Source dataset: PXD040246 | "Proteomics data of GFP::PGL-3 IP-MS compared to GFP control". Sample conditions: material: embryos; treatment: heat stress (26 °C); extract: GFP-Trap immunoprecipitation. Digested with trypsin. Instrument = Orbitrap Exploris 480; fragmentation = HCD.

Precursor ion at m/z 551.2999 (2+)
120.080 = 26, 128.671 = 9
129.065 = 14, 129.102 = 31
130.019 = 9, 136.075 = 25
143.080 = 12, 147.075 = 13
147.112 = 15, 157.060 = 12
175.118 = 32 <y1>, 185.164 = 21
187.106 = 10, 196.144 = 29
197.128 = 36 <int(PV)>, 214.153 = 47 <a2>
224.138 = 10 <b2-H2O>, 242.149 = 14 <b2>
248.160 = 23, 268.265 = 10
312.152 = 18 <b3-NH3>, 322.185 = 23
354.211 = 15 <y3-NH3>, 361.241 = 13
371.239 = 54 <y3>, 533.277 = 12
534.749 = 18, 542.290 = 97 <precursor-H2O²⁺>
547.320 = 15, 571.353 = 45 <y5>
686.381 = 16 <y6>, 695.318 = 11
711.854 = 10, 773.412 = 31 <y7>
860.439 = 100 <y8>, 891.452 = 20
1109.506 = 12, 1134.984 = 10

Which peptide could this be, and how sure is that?
1) QLSSDSLPVR	99%